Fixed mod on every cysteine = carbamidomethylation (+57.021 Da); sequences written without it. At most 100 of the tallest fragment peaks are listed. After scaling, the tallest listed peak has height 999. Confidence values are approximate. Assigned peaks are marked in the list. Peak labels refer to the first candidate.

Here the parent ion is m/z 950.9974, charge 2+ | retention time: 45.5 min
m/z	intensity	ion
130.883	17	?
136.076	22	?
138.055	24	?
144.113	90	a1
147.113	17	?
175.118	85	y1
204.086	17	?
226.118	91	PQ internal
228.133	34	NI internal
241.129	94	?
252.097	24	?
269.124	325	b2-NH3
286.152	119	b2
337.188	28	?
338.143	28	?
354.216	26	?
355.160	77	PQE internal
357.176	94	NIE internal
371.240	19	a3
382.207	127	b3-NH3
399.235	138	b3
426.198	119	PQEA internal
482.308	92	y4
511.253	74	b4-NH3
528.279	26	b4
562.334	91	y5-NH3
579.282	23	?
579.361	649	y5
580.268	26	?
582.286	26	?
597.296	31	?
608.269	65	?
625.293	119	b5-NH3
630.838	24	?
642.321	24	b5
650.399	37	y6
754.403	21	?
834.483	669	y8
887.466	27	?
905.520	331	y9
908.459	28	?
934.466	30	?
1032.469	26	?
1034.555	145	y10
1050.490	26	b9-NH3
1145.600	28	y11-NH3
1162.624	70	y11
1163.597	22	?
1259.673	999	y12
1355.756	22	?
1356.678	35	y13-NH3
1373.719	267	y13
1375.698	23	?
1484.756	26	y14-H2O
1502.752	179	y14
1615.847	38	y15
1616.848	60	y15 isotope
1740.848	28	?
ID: K[Carbamyl]NIENPQEAPSAPPPIR [90%]
Modifications: carbamylation on K1 | Molecular formula: C82H133N25O27 | Theoretical neutral mass: 1899.9803 Da | Backbone bonds with an ion: 12 of 16 | Protein: WH1 domain-containing protein (DPMN_088848, A0A9D4KVA4) | Position in protein: 317-333 | Organism: Dreissena polymorpha | Neutral mass: 1899.980 Da | Order not fixed by the main ion series: K1-N2, P10-S11, P14-I16

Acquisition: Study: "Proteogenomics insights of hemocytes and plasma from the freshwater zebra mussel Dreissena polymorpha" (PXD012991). The origin of the sample is Dreissena polymorpha. Protease: trypsin. Instrument used: Q Exactive.